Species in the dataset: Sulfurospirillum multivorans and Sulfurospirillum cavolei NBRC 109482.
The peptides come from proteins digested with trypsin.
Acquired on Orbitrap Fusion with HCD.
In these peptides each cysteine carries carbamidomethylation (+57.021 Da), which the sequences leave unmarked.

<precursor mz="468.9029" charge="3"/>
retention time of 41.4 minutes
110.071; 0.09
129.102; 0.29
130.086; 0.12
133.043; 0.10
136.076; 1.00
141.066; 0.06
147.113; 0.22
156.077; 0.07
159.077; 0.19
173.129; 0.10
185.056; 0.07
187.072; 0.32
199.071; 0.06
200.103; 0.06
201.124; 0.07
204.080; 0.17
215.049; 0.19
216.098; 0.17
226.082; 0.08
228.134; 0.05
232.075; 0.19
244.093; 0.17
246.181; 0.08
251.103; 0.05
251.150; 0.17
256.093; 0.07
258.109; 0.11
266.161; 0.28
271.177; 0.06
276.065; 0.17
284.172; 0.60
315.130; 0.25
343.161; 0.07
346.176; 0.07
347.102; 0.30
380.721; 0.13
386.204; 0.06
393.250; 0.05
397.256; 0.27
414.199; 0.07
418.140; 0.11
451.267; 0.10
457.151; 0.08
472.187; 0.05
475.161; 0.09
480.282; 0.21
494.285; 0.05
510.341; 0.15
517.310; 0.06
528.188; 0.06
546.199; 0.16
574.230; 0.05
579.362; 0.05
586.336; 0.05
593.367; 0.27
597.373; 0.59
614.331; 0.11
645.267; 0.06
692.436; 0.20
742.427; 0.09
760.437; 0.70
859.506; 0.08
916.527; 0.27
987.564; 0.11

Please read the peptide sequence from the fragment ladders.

Precursor neutral mass is 1403.687 Da (m/z 468.9029, charge state 3+).

Reading the y ions from the C-terminus, with water plus a proton (19.018) as the start:
y1 147.113: +128.095 = K
y2 284.172: +137.059 = H
y3 397.256: +113.084 = L/I
y4 510.341: +113.085 = L/I
y5 597.373: +87.032 = S
y6 760.437: +163.064 = Y
y7 859.506: +99.069 = V
y8 916.527: +57.021 = G
y9 987.564: +71.037 = A
Mass difference, last y ion to MH+: 417.13 = an unread stretch

Reading from the N-terminal end, the b series starts at a proton (1.007):
b2 232.075: +231.068 = possibly A + C(+57.02) (order not shown)
b3 347.102: +115.027 = D
b4 418.140: +71.038 = A
b ion 546.199: +128.059 = possibly Q, or A + G (order not shown)
b ion 645.267: +99.068 = V

Partial sequence: <gap 231.068>DAAGVYSLLHK. Any L could be I.

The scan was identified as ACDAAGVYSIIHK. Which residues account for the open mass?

- AC(cam): calculated 231.068, observed 231.068
The whole peptide comes to 1403.687 Da, against 1403.687 measured.

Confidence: 0.99
Fragment matches:
147.113 → y1
284.172 → y2
397.256 → y3
510.341 → y4
597.373 → y5
760.437 → y6
380.721 → y6^2
859.506 → y7
916.527 → y8
987.564 → y9
494.285 → y9^2
232.075 → b2
347.102 → b3
418.140 → b4
546.199 → b6
645.267 → b7
129.102 → y1-H2O
130.086 → y1-NH3
266.161 → y2-H2O
579.362 → y5-H2O
742.427 → y6-H2O
528.188 → b6-H2O
204.080 → a2
159.077 → internal DA-CO
173.129 → internal SI-CO
187.072 → internal DA
200.103 → internal AAG
201.124 → internal SI
228.134 → internal AGV
251.103 → internal YS
251.150 → internal IH
258.109 → internal DAA
276.065 → internal CD
315.130 → internal DAAG
451.267 → internal SIIH
110.071 → imm H
133.043 → imm C(cam)
136.076 → imm Y